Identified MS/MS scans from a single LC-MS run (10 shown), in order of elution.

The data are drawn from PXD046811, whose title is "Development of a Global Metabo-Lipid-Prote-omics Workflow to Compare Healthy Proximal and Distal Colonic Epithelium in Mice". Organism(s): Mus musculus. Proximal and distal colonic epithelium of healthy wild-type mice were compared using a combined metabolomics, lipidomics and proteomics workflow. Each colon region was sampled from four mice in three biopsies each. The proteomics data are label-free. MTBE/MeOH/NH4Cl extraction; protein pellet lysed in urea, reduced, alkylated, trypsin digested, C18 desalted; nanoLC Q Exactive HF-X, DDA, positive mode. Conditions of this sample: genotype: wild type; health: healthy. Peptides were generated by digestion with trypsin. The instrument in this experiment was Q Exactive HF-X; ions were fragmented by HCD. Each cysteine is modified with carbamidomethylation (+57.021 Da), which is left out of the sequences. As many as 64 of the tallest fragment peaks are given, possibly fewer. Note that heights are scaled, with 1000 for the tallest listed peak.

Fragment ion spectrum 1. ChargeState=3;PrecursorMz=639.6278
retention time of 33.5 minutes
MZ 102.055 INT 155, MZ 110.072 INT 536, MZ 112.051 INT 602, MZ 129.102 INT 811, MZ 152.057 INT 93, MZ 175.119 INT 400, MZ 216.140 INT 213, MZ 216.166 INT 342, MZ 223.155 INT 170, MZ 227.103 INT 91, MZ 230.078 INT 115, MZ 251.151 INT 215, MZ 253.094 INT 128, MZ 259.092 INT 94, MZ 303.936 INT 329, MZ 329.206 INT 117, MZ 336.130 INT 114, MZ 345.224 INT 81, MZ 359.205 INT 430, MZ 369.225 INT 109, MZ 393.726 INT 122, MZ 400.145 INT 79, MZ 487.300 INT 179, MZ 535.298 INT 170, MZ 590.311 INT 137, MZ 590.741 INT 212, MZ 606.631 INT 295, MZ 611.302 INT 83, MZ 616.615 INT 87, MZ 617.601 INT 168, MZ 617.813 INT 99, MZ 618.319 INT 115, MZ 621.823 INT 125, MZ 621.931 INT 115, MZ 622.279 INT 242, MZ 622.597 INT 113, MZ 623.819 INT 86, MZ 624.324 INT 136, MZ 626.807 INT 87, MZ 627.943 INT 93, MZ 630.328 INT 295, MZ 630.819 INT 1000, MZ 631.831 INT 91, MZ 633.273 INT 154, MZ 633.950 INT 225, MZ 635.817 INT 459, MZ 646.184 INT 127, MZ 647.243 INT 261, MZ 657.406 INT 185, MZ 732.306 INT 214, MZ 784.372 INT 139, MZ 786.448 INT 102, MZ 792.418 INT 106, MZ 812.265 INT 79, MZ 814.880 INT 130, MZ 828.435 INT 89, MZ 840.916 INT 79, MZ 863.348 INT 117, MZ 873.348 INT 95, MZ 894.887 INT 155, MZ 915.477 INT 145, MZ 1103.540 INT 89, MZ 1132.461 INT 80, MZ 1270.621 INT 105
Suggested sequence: KCNEDPEEEEGLKPSR
Reliability: confident, 99%
Calculated mass: 1915.8582 Da
Fragment matches:
- 175.119: y1+ +R
- 359.205: y3+ +PS
- 487.300: y4+ +K
- 657.406: y6+ +GL
- 329.206: y6++
- 786.448: y7+ +E
- 393.726: y7++
- 915.477: y8+ +E
- 1270.621: y11+ +PEE
- 635.817: y11++
- 814.880: y14++ +NED
- 894.887: y15++ +C
- 647.243: b5+
- 873.348: b7+ +PE
- 626.807: y11-H2O++
- 633.950: prec-NH3+++
- 102.055: Imm-E

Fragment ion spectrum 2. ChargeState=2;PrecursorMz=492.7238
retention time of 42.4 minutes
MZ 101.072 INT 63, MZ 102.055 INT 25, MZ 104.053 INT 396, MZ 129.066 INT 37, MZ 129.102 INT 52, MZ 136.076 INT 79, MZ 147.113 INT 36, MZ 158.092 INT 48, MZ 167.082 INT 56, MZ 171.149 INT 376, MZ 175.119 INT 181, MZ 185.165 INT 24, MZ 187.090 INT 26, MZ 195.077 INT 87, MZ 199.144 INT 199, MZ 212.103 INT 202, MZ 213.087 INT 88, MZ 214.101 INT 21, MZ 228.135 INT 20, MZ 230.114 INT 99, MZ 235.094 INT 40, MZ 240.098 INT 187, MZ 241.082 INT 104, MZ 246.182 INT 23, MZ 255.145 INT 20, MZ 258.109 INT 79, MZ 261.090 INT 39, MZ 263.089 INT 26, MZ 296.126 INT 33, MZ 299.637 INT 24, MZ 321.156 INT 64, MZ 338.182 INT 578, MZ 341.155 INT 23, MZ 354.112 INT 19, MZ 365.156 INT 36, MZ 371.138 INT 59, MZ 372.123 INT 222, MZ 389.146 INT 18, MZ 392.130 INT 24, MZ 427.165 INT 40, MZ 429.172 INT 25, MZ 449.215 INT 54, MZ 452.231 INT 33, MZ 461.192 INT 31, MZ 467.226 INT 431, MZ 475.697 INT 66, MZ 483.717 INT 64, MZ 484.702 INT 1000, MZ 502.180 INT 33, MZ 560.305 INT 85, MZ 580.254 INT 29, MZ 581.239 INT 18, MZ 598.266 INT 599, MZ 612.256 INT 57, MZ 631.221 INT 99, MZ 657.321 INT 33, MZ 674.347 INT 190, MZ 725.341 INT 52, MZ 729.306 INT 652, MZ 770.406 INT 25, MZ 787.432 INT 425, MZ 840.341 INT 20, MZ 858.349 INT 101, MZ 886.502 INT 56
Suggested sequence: QMLCYNR
Reliability: fairly confident, 85%
Could also be: QMLCNYR (doubtful, 5%)
Calculated mass: 983.4317 Da | From protein: Mitochondrial-processing peptidase subunit beta (Pmpcb, Q9CXT8)
Fragment matches (best match):
- 175.119: y1+ +R
- 452.231: y3+ +YN
- 612.256: y4+ +C
- 725.341: y5+ +L
- 158.092: y1-NH3+
- 101.072: a1+
- 483.717: prec-H2O++
- 104.053: Imm-M
- 136.076: Imm-Y
Likely co-fragmented peptide: VVINGQEVK (2+, m/z 493.29): y1+ 147.113, b2+ 199.144, y2+ 246.182, y5+ 560.305, y6+ 674.347, y7+ 787.432, y8+ 886.502

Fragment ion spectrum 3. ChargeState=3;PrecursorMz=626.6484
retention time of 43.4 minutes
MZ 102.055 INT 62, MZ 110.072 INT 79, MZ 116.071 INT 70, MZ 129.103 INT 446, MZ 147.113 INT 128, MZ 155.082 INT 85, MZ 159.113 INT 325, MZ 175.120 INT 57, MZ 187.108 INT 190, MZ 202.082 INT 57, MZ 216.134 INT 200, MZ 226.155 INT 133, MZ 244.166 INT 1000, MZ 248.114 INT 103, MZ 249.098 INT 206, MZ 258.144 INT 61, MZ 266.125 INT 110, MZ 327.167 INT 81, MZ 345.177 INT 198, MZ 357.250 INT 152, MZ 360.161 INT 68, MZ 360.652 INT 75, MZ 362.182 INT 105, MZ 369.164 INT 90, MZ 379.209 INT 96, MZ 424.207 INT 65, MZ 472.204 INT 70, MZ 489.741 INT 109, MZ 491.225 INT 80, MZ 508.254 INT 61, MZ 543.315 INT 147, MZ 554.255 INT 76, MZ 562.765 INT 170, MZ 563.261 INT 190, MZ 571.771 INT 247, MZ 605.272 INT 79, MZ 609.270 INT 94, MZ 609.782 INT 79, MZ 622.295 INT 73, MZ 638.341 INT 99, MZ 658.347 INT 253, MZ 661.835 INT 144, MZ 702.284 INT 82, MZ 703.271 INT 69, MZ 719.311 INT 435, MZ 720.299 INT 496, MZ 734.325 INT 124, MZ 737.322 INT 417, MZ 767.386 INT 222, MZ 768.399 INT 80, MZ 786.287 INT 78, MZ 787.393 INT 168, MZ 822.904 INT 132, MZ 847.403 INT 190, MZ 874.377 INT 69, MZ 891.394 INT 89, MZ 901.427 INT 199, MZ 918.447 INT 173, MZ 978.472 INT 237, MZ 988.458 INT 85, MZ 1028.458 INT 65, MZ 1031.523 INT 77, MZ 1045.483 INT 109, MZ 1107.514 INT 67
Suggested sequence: SKEPNPGHLAIAQCEAR
Reliability: confident, 99%
Calculated mass: 1876.9214 Da | From protein: NAD-dependent protein deacylase sirtuin-5, mitochondrial (Sirt5, Q8K2C6)
Fragment matches:
- 175.120: y1+ +R
- 734.325: y6+
- 918.447: y8+ +AI
- 661.835: y12++
- 767.386: y14++ +PN
- 216.134: b2+ +SK
- 345.177: b3+ +E
- 327.167: b6++ +PNP
- 847.403: b8+ +GH
- 424.207: b8++
- 1031.523: b10+ +LA
- 901.427: y8-NH3+
- 822.904: y15-H2O++
- 102.055: Imm-E
- 110.072: Imm-H
Likely co-fragmented peptide: SVASGGWQEPENPHTQR (3+, m/z 627.29): b2+ 187.108, b3+ 258.144, y5+ 638.341, y8+ 978.472, y9+ 1107.514

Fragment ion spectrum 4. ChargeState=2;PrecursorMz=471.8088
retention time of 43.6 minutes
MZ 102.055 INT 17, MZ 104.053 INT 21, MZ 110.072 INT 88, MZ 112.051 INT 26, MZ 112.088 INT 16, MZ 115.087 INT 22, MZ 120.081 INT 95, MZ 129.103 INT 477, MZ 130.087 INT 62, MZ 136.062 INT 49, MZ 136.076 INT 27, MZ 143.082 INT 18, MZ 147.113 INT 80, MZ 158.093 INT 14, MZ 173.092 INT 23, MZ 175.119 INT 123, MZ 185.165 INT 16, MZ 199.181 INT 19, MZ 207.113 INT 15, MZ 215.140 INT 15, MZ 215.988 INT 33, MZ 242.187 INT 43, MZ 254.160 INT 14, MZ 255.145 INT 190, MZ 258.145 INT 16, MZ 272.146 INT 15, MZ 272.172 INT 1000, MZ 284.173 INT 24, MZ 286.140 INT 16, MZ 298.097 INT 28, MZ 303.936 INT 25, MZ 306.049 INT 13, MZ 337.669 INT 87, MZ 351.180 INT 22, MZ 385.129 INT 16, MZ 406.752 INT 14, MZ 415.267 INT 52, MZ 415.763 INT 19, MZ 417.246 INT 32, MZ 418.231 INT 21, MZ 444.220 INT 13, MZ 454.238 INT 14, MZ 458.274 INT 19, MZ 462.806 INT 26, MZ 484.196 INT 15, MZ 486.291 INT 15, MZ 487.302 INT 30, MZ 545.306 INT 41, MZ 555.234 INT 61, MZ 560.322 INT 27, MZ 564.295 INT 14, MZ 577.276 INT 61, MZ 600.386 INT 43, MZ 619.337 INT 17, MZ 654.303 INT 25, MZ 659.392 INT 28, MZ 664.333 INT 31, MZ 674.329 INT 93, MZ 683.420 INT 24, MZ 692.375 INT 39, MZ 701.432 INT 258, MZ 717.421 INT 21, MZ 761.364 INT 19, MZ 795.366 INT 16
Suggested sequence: LKTINVVR
Reliability: confident, 98%
Calculated mass: 941.6022 Da | From protein: Enoyl-[acyl-carrier-protein] reductase, mitochondrial (Mecr, Q9DCS3)
Fragment matches:
- 175.119: y1+ +R
- 487.302: y4+ +NVV
- 600.386: y5+ +I
- 701.432: y6+ +T
- 415.267: y7++ +K
- 242.187: b2+ +LK
- 158.093: y1-NH3+
- 683.420: y6-H2O+
- 406.752: y7-NH3++
- 462.806: prec-H2O++
- 112.088: Imm-R-NH3
Likely co-fragmented peptide: CHSVAVSPCIER (3+, m/z 472.22): b2+ 298.097, b3+ 385.129, y3+ 417.246, b4+ 484.196, b5+ 555.234, y4+ 577.276, b6+ 654.303, y5+ 674.329, y6+ 761.364

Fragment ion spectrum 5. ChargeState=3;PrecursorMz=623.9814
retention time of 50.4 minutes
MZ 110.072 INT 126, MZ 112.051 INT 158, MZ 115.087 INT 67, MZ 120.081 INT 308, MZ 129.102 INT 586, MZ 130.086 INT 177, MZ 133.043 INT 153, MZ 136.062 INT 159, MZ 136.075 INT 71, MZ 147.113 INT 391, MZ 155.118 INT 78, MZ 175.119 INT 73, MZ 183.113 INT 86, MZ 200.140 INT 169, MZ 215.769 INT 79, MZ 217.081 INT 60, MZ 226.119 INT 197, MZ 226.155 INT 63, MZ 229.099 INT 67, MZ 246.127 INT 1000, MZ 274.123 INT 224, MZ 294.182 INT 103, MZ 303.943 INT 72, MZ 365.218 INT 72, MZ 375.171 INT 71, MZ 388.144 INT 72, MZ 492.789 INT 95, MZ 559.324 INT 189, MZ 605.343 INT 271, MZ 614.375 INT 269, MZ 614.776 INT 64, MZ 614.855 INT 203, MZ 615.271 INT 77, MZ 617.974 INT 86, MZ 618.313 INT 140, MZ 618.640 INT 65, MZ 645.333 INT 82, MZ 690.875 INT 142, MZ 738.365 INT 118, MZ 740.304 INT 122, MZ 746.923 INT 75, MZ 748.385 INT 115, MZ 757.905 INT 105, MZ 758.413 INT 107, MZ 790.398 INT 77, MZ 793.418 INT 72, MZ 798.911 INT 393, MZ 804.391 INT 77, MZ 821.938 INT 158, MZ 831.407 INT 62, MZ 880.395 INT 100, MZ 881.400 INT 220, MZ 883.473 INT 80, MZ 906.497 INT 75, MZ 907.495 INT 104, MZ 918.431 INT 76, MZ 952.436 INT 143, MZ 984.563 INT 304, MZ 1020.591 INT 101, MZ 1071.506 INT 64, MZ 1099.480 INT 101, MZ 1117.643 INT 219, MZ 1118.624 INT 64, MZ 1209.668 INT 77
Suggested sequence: CLTDGNPQPHFTINKK
Reliability: fairly confident, 90%
Calculated mass: 1868.9203 Da | From protein: Cell surface glycoprotein MUC18 (Mcam, Q8R2Y2)
Fragment matches:
- 147.113: y1+ +K
- 984.563: y8+
- 492.789: y8++
- 1209.668: y10+ +PQ
- 605.343: y10++
- 690.875: y12++ +GN
- 748.385: y13++ +D
- 798.911: y14++ +T
- 274.123: b2+ +CL
- 375.171: b3+ +T
- 129.102: y1-H2O+
- 130.086: y1-NH3+
- 790.398: y14-NH3++
- 740.304: b7-H2O+
- 133.043: a1+
- 246.127: a2+
- 617.974: prec-H2O+++
- 618.313: prec-NH3+++
- 217.081: int. TD
- 226.119: int. PQ
- 388.144: int. TDGN
- 110.072: Imm-H
- 120.081: Imm-F

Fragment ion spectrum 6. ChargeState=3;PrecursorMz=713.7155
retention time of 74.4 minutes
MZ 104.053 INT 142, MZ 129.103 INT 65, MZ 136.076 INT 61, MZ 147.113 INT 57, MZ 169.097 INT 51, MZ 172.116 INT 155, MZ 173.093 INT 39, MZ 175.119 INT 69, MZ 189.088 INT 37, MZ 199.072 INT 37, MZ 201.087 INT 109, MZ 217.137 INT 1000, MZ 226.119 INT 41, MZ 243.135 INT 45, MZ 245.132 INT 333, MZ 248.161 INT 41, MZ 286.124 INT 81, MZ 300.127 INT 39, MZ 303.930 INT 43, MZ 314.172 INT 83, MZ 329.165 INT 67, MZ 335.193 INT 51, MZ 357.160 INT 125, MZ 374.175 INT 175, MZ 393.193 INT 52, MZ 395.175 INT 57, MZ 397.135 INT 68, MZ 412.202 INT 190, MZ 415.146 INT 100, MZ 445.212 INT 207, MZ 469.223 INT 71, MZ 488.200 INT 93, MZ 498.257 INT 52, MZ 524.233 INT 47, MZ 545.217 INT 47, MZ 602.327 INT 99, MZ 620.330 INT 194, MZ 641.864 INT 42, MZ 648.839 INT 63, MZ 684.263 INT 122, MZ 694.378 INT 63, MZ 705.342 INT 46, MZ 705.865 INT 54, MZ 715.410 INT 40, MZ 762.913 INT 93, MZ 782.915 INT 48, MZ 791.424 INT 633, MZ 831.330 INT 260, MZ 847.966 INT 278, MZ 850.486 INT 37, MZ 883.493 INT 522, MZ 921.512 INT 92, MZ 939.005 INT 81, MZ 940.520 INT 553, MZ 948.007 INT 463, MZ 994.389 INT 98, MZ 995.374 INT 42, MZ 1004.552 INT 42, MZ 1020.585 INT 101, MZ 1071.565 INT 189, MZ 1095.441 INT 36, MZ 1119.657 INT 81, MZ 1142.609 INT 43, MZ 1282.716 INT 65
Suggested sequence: MIEAIGNQYVVARPVYSTK
Reliability: confident, 99%
Calculated mass: 2138.1194 Da | From protein: Chloride anion exchanger (Slc26a3, Q9WVC8)
Fragment matches:
- 147.113: y1+ +K
- 248.161: y2+ +T
- 335.193: y3+ +S
- 498.257: y4+ +Y
- 694.378: y6+ +PV
- 850.486: y7+ +R
- 921.512: y8+ +A
- 1020.585: y9+ +V
- 1119.657: y10+ +V
- 1282.716: y11+ +Y
- 641.864: y11++
- 762.913: y13++ +NQ
- 791.424: y14++ +G
- 847.966: y15++ +I
- 883.493: y16++ +A
- 948.007: y17++ +E
- 1004.552: y18++ +I
- 245.132: b2+ +MI
- 374.175: b3+ +E
- 445.212: b4+ +A
- 129.103: y1-H2O+
- 782.915: y14-NH3++
- 939.005: y17-H2O++
- 217.137: a2+
- 173.093: int. EA-CO
- 189.088: int. ST
- 201.087: int. EA
- 243.135: int. IE
- 314.172: int. IEA
- 104.053: Imm-M
- 136.076: Imm-Y
Likely co-fragmented peptide: ESDTYFCMSMR (2+, m/z 713.77): y1+ 175.119, y3+ 393.193, y4+ 524.233, y5+ 684.263, y6+ 831.330, y7+ 994.389, y8+ 1095.441

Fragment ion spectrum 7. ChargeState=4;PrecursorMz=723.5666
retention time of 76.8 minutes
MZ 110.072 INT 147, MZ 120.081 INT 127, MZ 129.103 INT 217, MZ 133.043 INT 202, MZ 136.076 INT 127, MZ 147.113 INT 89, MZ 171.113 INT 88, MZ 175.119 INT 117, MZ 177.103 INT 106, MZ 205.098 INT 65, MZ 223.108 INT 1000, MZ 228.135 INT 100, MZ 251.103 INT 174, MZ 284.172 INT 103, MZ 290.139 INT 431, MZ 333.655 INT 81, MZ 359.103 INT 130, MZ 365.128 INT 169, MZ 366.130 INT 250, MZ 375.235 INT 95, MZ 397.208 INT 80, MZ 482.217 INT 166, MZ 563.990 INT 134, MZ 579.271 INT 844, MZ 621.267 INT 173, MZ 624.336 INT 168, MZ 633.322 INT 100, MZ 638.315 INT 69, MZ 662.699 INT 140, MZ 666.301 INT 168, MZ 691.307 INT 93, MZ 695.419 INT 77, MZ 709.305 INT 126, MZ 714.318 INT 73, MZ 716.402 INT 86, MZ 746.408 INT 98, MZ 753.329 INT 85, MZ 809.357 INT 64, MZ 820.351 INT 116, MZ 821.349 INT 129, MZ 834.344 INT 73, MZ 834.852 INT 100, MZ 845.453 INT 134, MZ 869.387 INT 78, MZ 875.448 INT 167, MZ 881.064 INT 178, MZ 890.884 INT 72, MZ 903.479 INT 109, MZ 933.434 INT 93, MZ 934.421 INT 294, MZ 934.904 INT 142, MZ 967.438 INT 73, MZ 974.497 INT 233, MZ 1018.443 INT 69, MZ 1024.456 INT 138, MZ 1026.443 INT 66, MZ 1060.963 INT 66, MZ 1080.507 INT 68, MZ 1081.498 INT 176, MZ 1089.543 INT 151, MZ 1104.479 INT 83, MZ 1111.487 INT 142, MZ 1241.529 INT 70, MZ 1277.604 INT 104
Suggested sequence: SYDFISHCATQGYHISPSSSSPFCR
Reliability: fairly confident, 90%
Calculated mass: 2890.2439 Da | From protein: Laminin subunit alpha-5 (Lama5, Q61001)
Fragment matches:
- 175.119: y1+ +R
- 482.217: y3+ +FC
- 579.271: y4+ +P
- 290.139: y4++
- 666.301: y5+ +S
- 333.655: y5++
- 753.329: y6+ +S
- 1024.456: y9+ +PSS
- 1111.487: y10+ +S
- 881.064: y23+++
- 251.103: b2+ +SY
- 366.130: b3+ +D
- 834.344: b14++
- 890.884: b15++ +I
- 934.421: b16++ +S
- 1026.443: b18++ +PS
- 1060.963: b19-H2O++
- 1104.479: b20-H2O++
- 223.108: a2+
- 110.072: Imm-H
- 120.081: Imm-F
- 133.043: Imm-C(cam)
- 136.076: Imm-Y
- 834.852: b14++ iso1
Likely co-fragmented peptide: GFCFLEYEDHK (2+, m/z 722.82): y1+ 147.113, b2+ 205.098, y2+ 284.172, b3+ 365.128, y5+ 691.307, y6+ 820.351, y7+ 933.434, y8+ 1080.507

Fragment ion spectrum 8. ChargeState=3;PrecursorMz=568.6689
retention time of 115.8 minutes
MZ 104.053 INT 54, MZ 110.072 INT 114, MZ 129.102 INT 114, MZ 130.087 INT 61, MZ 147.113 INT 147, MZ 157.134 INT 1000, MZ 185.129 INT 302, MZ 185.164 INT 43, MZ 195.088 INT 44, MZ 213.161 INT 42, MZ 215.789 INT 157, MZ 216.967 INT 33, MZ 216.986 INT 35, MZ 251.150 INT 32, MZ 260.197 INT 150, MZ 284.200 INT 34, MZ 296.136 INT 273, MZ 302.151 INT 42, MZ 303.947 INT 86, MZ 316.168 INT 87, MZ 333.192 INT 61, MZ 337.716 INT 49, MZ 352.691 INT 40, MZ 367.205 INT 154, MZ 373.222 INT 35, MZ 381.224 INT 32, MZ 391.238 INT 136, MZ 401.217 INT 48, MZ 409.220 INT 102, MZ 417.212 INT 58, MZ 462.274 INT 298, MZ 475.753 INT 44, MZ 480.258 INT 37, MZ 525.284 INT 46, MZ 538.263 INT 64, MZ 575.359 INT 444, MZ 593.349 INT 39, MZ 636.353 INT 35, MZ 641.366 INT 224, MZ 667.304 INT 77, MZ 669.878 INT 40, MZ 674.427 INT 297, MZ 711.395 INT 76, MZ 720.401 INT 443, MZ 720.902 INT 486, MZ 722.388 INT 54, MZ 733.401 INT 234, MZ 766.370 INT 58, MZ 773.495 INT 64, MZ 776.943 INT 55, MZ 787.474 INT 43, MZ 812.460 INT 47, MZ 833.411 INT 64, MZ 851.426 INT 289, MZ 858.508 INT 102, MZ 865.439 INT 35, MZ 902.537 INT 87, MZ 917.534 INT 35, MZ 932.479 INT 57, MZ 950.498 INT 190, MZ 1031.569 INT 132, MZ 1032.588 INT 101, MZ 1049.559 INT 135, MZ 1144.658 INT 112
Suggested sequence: GKEFLVLALPGFVWK
Reliability: fairly confident, 90%
Calculated mass: 1702.9810 Da | From protein: E3 ubiquitin-protein ligase HECTD3 (Hectd3, Q3U487)
Fragment matches:
- 147.113: y1+ +K
- 333.192: y2+ +W
- 636.353: y5+ +GFV
- 733.401: y6+ +P
- 367.205: y6++
- 917.534: y8+ +AL
- 787.474: b7+
- 858.508: b8+ +A
- 129.102: y1-H2O+
- 130.087: y1-NH3+
- 316.168: y2-NH3+

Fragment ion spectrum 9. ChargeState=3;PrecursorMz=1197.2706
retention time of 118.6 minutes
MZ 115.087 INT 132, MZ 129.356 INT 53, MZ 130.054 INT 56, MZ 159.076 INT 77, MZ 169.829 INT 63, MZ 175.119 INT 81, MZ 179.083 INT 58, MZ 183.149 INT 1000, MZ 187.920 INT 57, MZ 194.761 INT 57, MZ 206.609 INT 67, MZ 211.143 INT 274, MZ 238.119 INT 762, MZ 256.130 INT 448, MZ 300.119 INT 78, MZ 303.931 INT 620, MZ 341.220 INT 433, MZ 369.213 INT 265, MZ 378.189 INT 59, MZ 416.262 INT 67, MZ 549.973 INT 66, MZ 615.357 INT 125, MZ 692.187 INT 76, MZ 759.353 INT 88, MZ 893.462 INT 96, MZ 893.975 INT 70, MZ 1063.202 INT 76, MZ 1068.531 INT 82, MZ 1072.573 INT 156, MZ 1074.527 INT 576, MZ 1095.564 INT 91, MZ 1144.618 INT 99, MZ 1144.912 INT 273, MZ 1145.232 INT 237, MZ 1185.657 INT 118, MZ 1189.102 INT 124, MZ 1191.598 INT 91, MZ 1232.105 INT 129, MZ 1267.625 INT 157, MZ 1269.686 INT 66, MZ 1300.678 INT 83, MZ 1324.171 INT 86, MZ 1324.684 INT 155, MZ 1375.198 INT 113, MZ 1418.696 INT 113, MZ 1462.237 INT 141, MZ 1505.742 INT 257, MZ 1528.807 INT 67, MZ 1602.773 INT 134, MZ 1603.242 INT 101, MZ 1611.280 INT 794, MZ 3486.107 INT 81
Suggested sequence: GTPIPDSSSTLASGEFTGVKELDDISQEIAQLQR
Reliability: fairly confident, 90%
Calculated mass: 3588.7795 Da | From protein: Epidermal growth factor receptor substrate 15-like 1 (Eps15l1, Q60902)
Fragment matches:
- 175.119: y1+ +R
- 416.262: y3+ +LQ
- 615.357: y5+ +AQ
- 1072.573: y9+
- 1185.657: y10+ +I
- 1300.678: y11+ +D
- 1528.807: y13+ +LD
- 893.462: y15++ +KE
- 1095.564: y19++
- 1232.105: y22++ +SGE
- 1267.625: y23++ +A
- 1324.171: y24++ +L
- 1611.280: y30++
- 159.076: b2+ +GT
- 256.130: b3+ +P
- 369.213: b4+ +I
- 1602.773: y30-NH3++
- 238.119: b3-H2O+
- 341.220: a4+
- 1191.598: prec-NH3+++
- 300.119: int. PDS
- 1324.684: y24++ iso1

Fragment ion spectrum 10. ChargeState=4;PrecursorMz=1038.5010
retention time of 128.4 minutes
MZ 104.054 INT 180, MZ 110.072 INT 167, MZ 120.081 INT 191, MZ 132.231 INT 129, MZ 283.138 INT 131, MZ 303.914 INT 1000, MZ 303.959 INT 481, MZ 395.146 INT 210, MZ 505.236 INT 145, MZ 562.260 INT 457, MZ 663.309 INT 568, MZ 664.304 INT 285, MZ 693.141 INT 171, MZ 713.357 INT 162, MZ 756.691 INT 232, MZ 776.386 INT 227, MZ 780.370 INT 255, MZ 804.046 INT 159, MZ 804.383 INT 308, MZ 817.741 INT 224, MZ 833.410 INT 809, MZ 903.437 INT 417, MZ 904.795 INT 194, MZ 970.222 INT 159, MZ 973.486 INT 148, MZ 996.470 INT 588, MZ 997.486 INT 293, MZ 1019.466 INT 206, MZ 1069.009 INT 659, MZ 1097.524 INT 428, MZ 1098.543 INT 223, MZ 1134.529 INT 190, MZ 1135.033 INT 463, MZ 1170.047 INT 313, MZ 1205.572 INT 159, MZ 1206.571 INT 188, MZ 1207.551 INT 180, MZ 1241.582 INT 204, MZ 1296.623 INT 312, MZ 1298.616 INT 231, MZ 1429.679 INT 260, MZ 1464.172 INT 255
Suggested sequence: CPHPLTFDVNNTLHLDYVMAAANLFAQTYGLTGSQDR
Reliability: fairly confident, 90%
Calculated mass: 4149.9677 Da | From protein: Ubiquitin-like modifier-activating enzyme 1 (Uba1, Q02053)
Fragment matches:
- 505.236: y4+
- 562.260: y5+ +G
- 663.309: y6+ +T
- 776.386: y7+ +L
- 833.410: y8+ +G
- 996.470: y9+ +Y
- 1097.524: y10+ +T
- 1296.623: y12+ +AQ
- 1298.616: y35+++
- 395.146: b3+ +CPH
- 1019.466: b17++
- 1069.009: b18++ +V
- 1134.529: b19++ +M
- 756.691: b19+++
- 1170.047: b20++ +A
- 780.370: b20+++
- 1205.572: b21++ +A
- 804.046: b21+++
- 903.437: b24+++ +ANL
- 1207.551: y11-H2O+
- 104.054: Imm-M
- 110.072: Imm-H
- 120.081: Imm-F
- 804.383: b21+++ iso1
- 1135.033: b19++ iso1